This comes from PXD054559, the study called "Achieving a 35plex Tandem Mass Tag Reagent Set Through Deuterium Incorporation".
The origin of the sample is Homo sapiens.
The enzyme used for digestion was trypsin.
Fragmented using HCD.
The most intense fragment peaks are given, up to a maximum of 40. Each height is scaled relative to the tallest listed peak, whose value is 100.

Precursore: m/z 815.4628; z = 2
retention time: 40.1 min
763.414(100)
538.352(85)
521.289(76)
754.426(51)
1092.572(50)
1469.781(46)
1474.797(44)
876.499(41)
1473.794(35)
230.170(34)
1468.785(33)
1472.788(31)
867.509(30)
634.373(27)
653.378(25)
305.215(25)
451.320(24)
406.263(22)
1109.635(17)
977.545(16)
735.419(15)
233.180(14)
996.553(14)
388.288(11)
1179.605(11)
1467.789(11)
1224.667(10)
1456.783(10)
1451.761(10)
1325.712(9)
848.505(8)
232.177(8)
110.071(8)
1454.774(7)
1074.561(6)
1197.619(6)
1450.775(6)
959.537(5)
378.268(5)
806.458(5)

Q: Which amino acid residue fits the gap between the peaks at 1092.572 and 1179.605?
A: It works out to 87.033, which fits serine (S) (residue mass 87.032).

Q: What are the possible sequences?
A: (+304.21)-TDLEITDSK(+304.21)
P(correct): 99%

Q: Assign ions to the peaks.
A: 763.414 b4, 538.352 y2, 521.289 b2, 754.426 y4, 1092.572 b7, 876.499 b5, 867.509 y5, 634.373 b3, 653.378 y3, 305.215 cleaved tag, 451.320 y1, 406.263 b1, 1109.635 y7, 977.545 b6, 735.419 a4, 996.553 y6, 1179.605 b8, 1224.667 y8, 848.505 a5, 1074.561 b7-H2O, 959.537 b6-H2O, 378.268 a1, 806.458 precursor-H2O^2

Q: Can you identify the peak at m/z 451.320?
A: It is y1 at m/z 451.320: the last residue (K), charge 1+.